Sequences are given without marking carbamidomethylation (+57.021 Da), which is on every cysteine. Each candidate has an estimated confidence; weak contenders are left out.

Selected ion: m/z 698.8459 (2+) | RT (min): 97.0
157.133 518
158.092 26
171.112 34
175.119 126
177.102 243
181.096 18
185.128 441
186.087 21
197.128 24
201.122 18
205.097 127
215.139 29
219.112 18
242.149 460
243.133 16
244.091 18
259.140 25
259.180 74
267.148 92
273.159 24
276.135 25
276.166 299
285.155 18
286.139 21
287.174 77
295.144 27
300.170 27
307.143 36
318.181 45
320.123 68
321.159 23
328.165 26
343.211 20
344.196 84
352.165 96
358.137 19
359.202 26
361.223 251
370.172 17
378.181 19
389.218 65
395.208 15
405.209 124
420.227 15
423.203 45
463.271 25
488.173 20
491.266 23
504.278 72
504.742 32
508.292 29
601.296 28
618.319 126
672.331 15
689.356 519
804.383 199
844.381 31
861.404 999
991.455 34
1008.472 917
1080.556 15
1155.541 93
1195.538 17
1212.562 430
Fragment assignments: y1+ +R 175.119, y2+ +T 276.166, y3+ +E 405.209, y4+ +V 504.278, y5+ +N 618.319, y6+ +A 689.356, y7+ +D 804.383, y8+ +G 861.404, y9+ +F 1008.472, y9++ 504.742, y10+ +F 1155.541, y11+ +G 1212.562, b2+ +AL 185.128, b3+ +G 242.149, b4+ +F 389.218, y1-NH3+ 158.092, y2-NH3+ 259.140, y5-NH3+ 601.296, y6-NH3+ 672.331, y8-NH3+ 844.381, y9-NH3+ 991.455, y11-NH3+ 1195.538, a2+ 157.133, a4+ 361.223, int. LG 171.112, int. GF-CO 177.102, int. AN 186.087, int. GF 205.097, int. GDA 244.091, int. FF-CO 267.148, int. ANV 285.155, int. FF 295.144, int. LGF 318.181, int. FGD 320.123, int. GFF 352.165, int. GDAN 358.137
Ranked matches:
1. ALGFFGDANVETR, probability 0.99
Elemental formula: C62H93N17O20 | Monoisotopic mass: 1395.6783 Da | Precursor error: -0.7 ppm | Bond coverage: 11 of 12

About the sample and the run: Organisms in this study: Alteromonas macleodii and Ruegeria pomeroyi DSS-3. The sample: strain: DSS-3; material: cells; medium: acetate. Cleaved with trypsin. Tandem mass spectra were obtained on Orbitrap Fusion.